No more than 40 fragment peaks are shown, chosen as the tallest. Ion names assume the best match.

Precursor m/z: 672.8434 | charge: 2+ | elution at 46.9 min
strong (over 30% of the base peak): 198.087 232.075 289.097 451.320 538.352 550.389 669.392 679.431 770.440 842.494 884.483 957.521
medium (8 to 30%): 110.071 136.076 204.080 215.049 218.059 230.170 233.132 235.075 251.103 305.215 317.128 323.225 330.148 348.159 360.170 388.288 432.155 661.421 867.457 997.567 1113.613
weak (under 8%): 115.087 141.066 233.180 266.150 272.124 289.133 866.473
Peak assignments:
y1+	451.320
y2+	550.389
y3+	679.431
y4+	842.494
y5+	957.521
y7+	1113.613
b2+	232.075
b3+	289.097
y3-H2O+	661.421
a2+	204.080
internal C[Carbamidomethyl]G	218.059
internal GVD	272.124
internal C[Carbamidomethyl]GV	317.128
internal C[Carbamidomethyl]GVD	432.155
Imm-Y	136.076
tag ion	305.215
First choice: AC[Carbamidomethyl]GVDYEVK[TMTpro]
Est. probability: 99%
Precursor mass error: +0.5 ppm

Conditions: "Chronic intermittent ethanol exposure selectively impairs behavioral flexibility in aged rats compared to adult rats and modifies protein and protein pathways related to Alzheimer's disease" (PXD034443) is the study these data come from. The sample analysed here came from Rattus norvegicus. Experimental condition: material: hippocampus; time: young adult (8 weeks old at start); tmt mix: ethanol gavage and water gavage rats; fraction: 8. Proteins were digested with trypsin. Spectra from Q Exactive HF.